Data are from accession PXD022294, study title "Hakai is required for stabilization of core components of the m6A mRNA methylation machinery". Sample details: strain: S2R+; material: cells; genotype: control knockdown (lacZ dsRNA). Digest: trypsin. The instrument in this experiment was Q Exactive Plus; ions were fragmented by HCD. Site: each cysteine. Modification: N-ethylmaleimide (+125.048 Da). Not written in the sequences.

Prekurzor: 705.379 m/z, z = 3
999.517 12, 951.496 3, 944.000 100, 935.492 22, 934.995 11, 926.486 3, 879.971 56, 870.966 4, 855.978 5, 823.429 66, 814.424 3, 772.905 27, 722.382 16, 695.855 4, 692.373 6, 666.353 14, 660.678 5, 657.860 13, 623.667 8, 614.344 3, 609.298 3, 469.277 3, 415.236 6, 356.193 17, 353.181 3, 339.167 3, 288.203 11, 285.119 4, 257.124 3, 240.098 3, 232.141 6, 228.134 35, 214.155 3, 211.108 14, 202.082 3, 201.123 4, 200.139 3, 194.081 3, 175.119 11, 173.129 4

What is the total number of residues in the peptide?
Peptide length = 19 residues.

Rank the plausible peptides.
{"VQQLTTESALVDRANALER": "99%"}

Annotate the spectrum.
{"y1": 175.12, "a2": 200.14, "b2-NH3": 211.11, "b2": 228.13, "QQ internal": 257.12, "b3-NH3": 339.17, "b3": 356.19, "y7++": 415.24, "b4": 469.28, "y11++": 614.34, "y12++": 657.86, "y13++": 722.38, "y14++": 772.91, "y15-H2O++": 814.42, "y15++": 823.43, "y16-H2O++": 870.97, "y16++": 879.97, "y8-H2O": 926.49, "y17-H2O++": 935.00, "y17-NH3++": 935.49, "y17++": 944.00, "y18-NH3++": 999.52}

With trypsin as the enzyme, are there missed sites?
No cut occurred after R13, so the count is 1.

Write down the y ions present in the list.
y1, y7, y11, y12, y13, y14, y15, y16 and y17.

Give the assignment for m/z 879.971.
The annotation at m/z 879.971 is y16++, which stands for the last 16 residues (LTTESALVDRANALER), charge 2+.

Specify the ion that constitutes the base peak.
The peak at m/z 944.000 is assigned to y17++, which represents the last 17 residues (QLTTESALVDRANALER), charge 2+.